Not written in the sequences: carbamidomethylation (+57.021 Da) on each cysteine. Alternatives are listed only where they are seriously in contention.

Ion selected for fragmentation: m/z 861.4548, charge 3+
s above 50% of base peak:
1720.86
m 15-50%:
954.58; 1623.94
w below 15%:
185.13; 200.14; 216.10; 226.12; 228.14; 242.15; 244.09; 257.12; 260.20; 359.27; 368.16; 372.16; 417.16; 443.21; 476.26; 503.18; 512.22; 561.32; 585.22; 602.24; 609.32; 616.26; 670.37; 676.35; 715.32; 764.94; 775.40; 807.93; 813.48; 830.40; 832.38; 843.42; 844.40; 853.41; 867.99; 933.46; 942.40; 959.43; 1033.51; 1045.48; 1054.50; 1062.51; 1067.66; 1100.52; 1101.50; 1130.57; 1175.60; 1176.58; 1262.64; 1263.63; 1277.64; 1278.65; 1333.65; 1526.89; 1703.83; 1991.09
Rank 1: SSGSQQQQQPPPQHIPLLSQQLR (0.60) / something unlisted (0.40)
Measured neutral mass: 2581.343 Da
Marked peaks:
y14	1623.94
y8	954.58
y13	1526.89
y17-NH3	1991.09
b9	959.43
y15-NH3++	867.99
y9	1067.66
b9-NH3	942.40

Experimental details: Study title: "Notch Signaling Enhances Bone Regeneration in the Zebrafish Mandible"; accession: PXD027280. Species of origin: Danio rerio. The sample: material: regenerating mandible tissue. Proteins were subjected to digestion with trypsin. Data acquired on Q Exactive HF. Fragments with a clear isotope pattern were recalculated as singly charged ions.